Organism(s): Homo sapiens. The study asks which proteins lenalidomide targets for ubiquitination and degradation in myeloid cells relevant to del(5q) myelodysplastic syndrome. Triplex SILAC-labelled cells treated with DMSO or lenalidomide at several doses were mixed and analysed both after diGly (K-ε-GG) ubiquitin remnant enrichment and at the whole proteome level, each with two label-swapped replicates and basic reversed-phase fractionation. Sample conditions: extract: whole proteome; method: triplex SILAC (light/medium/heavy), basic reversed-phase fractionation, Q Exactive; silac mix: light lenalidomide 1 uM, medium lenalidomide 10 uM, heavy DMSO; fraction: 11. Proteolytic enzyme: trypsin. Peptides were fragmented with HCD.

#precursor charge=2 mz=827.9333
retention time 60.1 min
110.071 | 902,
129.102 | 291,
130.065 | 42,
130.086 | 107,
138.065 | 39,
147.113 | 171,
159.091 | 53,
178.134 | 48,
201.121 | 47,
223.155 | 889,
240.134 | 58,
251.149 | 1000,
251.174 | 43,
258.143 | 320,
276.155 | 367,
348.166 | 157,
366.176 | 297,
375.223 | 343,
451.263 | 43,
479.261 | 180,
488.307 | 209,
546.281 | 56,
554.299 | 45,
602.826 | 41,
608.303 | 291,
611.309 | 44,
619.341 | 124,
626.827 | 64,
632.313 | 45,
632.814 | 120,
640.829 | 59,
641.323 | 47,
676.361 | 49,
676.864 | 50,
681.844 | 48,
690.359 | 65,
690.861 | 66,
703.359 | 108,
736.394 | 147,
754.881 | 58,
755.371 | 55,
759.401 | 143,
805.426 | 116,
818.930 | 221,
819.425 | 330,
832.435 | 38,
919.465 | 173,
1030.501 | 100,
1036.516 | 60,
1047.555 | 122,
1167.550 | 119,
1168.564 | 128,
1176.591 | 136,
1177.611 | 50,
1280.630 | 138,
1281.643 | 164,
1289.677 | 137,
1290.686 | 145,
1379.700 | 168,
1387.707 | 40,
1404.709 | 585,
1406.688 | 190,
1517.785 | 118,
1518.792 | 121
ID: HLDLEKNWMLVEK
Confidence: almost certain, 99%
Modifications: none | Formula: C75H119N19O21S | Matched intensity: 87% | Bond coverage: 12 of 12 | Protein's organism: Homo sapiens | Measured neutral mass: 1653.852 Da | Stretches of unproven order: none
Fragment assignments:
- 251.15: b2
- 110.07: imm. H
- 223.16: a2
- 1404.71: y11
- 276.16: y2
- 375.22: y3
- 819.43: parent-NH3²⁺
- 258.14: y2-H2O
- 366.18: b3
- 129.10: y1-H2O
- 608.30: b5
- 818.93: parent-H2O²⁺
- 488.31: y4
- 479.26: b4
- 919.47: y7
- 147.11: y1
- 1379.70: b11
- 1281.64: b10 13C
- 348.17: b3-H2O
- 736.39: b6
- 1290.69: y10 13C
- 759.40: y12²⁺
- 1280.63: b10
- 1289.68: y10
- 1176.59: y9
- 619.34: y5
- 1047.56: y8
- 1518.79: y12 13C
- 1167.55: b9
- 1517.79: y12
- 805.43: y6
- 130.09: y1-NH3
- 690.86: b11²⁺ 13C
- 690.36: b11²⁺
- 1036.52: b8
- 640.83: b10²⁺
- 754.88: b12²⁺
- 159.09: imm. W
- 681.84: b11-NH3²⁺
- 632.31: b10-NH3²⁺
- 451.26: a4
- 1387.71: y11-NH3
- 832.44: b7-H2O